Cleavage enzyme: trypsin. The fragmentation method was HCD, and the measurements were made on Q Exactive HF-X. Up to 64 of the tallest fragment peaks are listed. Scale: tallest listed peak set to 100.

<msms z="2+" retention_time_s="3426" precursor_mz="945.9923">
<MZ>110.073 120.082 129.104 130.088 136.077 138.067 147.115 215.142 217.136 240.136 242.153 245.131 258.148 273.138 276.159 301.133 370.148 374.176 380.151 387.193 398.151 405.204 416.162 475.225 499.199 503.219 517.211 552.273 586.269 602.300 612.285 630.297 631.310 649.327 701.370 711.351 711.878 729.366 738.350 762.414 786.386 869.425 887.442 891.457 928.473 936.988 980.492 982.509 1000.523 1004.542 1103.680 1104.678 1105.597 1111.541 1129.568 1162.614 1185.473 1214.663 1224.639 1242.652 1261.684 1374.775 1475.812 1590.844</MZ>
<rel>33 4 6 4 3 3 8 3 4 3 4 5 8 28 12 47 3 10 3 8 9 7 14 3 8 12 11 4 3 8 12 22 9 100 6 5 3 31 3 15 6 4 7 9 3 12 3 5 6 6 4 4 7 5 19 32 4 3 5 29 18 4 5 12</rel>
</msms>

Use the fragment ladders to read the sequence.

Precursor m/z = 945.9923, charge = 2+, neutral mass = 1889.970 Da.

y ladder from the C-terminus, baseline water + proton = 19.018:
y1 147.115: +128.097 = K
y2 276.159: +129.044 = E
y3 405.204: +129.045 = E
y4 552.273: +147.069 = F
y5 649.327: +97.054 = P
y6 762.414: +113.087 = L/I
y7 891.457: +129.043 = E
y8 1004.542: +113.085 = L/I
y9 1105.597: +101.055 = T
y10 1162.614: +57.017 = G
y11 1261.684: +99.070 = V
y12 1374.775: +113.091 = L/I
y13 1475.812: +101.037 = T
y14 1590.844: +115.032 = D
Mass difference, last y ion to MH+: 300.13 = tentatively H + Y, or N + W, order unknown

Take a proton (1.007) as the start and read the b series from the N-terminus:
b2 301.133: +300.126 = tentatively H + Y, or N + W, order unknown
b3 416.162: +115.029 = D
b4 517.211: +101.049 = T
b5 630.297: +113.086 = L/I
b6 729.366: +99.069 = V
b7 786.386: +57.020 = G
b8 887.442: +101.056 = T
b9 1000.523: +113.081 = L/I
b10 1129.568: +129.045 = E
b11 1242.652: +113.084 = L/I

The steps fix [gap 300.126]DTLVGTLELPFEEK, where a mass stands for residues that they leave open. Each L may be isoleucine.

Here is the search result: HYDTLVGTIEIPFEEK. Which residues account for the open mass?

- HY: calculated 300.122, observed 300.126
The whole peptide comes to 1889.941 Da, against 1889.970 measured.

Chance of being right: 99%
Peak assignments: 110.07: imm(H); 120.08: imm(F); 129.10: y1-H2O; 130.09: y1-NH3; 136.08: imm(Y); 147.12: y1; 215.14: internal-TL; 217.14: internal-PF-CO; 245.13: internal-PF; 258.15: y2-H2O; 273.14: a2; 276.16: y2; 301.13: b2; 374.18: internal-PFE; 380.15: internal-YDT; 387.19: y3-H2O; 398.15: b3-H2O; 405.20: y3; 416.16: b3; 499.20: b4-H2O; 503.22: internal-PFEE; 517.21: b4; 552.27: y4; 602.30: a5; 612.29: b5-H2O; 630.30: b5; 631.31: y5-H2O; 649.33: y5; 701.37: a6; 711.35: b6-H2O; 729.37: b6; 762.41: y6; 786.39: b7; 869.43: b8-H2O; 887.44: b8; 891.46: y7; 936.99: p-H2O^2; 982.51: b9-H2O; 1000.52: b9; 1004.54: y8; 1105.60: y9; 1129.57: b10; 1162.61: y10; 1214.66: a11; 1224.64: b11-H2O; 1242.65: b11; 1261.68: y11; 1374.78: y12; 1475.81: y13; 1590.84: y14